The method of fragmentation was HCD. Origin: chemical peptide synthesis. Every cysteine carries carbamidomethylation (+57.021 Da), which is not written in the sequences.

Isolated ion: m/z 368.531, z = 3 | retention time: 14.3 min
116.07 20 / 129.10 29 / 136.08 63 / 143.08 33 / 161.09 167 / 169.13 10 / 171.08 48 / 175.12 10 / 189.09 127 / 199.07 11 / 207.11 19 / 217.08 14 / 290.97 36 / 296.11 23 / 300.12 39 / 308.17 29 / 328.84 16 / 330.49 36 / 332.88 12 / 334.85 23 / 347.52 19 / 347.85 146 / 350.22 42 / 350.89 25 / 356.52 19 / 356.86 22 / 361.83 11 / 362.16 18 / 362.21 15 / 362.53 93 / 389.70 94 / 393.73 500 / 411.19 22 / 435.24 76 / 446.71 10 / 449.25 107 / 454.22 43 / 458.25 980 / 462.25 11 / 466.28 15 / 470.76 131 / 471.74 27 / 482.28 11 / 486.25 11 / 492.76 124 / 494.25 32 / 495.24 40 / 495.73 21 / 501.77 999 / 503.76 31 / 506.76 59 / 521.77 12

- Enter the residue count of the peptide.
  It contains 10 residues.

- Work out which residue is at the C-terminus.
  Arginine, symbol R.

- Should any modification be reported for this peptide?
  No reportable modification.

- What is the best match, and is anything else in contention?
  TSESSLARPR [0.99]

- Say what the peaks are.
  a2+ (161.09); b2-H2O+ (171.08); y1+ (175.12); b2+ (189.09); int(SE-H2O) (199.07); int(SE) (217.08); b3-H2O+ (300.12); y9+++ (334.85); y6++ (350.22); precursor-H2O+++ (362.53); y7++ (393.73); y8-H2O++ (449.25); y8++ (458.25); y4-NH3+ (482.28); y9-H2O++ (492.76); y9++ (501.77)